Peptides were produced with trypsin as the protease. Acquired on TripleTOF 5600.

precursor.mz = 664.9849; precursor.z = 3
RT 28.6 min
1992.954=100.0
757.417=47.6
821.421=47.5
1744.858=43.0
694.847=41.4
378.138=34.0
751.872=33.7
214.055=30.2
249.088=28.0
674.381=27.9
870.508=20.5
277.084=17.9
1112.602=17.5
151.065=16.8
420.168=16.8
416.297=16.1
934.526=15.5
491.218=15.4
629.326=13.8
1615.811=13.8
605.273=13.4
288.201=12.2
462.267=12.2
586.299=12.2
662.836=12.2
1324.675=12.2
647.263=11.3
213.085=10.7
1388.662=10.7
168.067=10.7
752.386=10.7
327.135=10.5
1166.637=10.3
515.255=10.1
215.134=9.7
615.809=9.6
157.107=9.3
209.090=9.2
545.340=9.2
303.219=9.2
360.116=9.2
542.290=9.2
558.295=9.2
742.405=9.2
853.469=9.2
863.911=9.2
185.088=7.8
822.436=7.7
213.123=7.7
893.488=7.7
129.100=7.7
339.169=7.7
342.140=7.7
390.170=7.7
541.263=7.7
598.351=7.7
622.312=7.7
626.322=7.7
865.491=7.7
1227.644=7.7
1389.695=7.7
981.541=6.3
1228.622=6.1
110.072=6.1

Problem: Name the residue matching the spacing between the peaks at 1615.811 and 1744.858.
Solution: The two peaks differ by 129.047; this matches glutamate (E), residue mass 129.043.

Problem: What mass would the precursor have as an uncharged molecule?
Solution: 1991.933 Da, which is the difference m/z − 1.00728 multiplied by 3.

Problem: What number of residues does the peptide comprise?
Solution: Residue count: 16.

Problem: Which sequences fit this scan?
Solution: TM(+15.99)EINPDNQIM(+15.99)EELRK (confidence 99%)

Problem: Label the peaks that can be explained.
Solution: 249.088 (b2), 303.219 (y2), 360.116 (b3-H2O), 378.138 (b3), 390.170 (internal M(+15.99)EI), 416.297 (y3), 491.218 (b4), 541.263 (b5-CH4SO), 545.340 (y4), 674.381 (y5), 694.847 (y11++), 751.872 (y12++), 757.417 (y6-CH4SO), 821.421 (y6), 863.911 (y14-H2O++), 870.508 (y7-CH4SO), 1112.602 (y9-CH4SO), 1388.662 (y11), 1615.811 (y13), 1744.858 (y14)

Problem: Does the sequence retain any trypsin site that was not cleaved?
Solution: The enzyme failed to cut after R15, giving a count of 1.

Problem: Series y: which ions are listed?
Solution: y2, y3, y4, y5, y6, y11, y12, y13 and y14.

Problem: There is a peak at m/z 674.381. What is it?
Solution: The signal at m/z 674.381 corresponds to y5, namely the last 5 residues (EELRK), charge 1+.

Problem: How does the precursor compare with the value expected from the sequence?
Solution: The error is +1.8 ppm, given a calculated m/z of 664.9837.